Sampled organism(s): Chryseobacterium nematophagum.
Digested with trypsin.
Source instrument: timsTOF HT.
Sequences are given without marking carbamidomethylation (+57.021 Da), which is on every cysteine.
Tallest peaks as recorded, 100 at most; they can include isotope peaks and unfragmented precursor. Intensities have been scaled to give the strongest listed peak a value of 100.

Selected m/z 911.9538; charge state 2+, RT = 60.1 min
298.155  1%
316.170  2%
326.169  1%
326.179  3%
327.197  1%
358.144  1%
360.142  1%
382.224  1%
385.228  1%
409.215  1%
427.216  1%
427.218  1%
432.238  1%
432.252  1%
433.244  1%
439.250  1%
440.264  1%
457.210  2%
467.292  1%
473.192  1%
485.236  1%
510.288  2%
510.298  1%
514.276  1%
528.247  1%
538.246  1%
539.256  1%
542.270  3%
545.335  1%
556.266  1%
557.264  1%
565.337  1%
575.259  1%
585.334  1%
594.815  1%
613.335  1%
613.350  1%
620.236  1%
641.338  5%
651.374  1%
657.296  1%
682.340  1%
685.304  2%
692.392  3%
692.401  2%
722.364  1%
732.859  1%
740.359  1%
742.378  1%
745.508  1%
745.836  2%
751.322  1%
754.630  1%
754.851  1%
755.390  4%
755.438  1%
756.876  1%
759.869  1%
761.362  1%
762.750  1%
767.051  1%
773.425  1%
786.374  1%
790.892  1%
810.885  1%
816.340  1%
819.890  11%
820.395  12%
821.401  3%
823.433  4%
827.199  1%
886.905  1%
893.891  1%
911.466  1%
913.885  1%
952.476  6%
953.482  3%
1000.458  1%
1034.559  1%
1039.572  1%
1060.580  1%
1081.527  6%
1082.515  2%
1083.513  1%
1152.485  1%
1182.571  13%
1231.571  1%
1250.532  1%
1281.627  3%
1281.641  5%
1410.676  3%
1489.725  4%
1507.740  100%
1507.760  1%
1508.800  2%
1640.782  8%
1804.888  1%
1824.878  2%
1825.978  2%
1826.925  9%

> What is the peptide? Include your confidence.
  LAMPEVTEEMFLDGLK 0.99

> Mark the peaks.
298.155 [b3-H2O], 316.170 [b3], 326.169 [internal PEV], 358.144 [internal MPE], 360.142 [internal TEE], 427.218 [internal PEVT], 432.238 [y4], 457.210 [internal MPEV], 542.270 [b5], 545.335 [y5], 556.266 [internal PEVTE], 557.264 [internal PEVTE iso1], 613.335 [a6], 641.338 [b6], 685.304 [internal PEVTEE], 692.401 [y6], 742.378 [b7], 810.885 [y14-H2O(2+)], 819.890 [y14(2+)], 820.395 [y14(2+) iso1], 823.433 [y7], 952.476 [y8], 953.482 [y8 iso1], 1000.458 [b9], 1081.527 [y9], 1182.571 [y10], 1281.641 [y11], 1410.676 [y12], 1489.725 [y13-H2O], 1507.740 [y13]